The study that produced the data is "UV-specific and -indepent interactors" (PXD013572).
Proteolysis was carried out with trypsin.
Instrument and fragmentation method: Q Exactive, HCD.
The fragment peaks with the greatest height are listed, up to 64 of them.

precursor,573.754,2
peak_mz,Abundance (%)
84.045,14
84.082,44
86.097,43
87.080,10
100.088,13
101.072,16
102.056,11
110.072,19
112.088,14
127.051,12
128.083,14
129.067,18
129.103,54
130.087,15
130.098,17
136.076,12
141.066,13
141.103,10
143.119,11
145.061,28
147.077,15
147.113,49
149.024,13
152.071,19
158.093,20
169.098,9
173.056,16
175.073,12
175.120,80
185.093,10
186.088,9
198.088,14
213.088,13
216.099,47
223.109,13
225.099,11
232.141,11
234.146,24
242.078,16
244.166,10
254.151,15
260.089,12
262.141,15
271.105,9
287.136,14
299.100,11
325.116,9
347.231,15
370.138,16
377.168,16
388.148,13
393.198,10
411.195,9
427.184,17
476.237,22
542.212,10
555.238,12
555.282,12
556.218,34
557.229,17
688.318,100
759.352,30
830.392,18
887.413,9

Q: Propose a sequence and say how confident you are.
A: GDSGAAPDVDDK, confident, 99%

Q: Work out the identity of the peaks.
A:
y6: 688.318
y1-H2O: 129.103
y1: 147.113
internal SGA: 216.099
K-NH3 immonium: 84.082
y7: 759.352
a2: 145.061
y4: 476.237
y8: 830.392
internal PDVD: 427.184
y3: 377.168
b2: 173.056
b5-H2O: 370.138
b3-H2O: 242.078
y2: 262.141
y1-NH3: 130.087
internal SGAA: 287.136
internal SGA-H2O: 198.088
b5: 388.148
b3: 260.089
b4-H2O: 299.100
internal PDVDD: 542.212
y9: 887.413

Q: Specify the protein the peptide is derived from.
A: TP53-binding protein 1 (TP53BP1, Q12888), residues 973 to 984.

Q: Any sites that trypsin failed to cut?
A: There are none.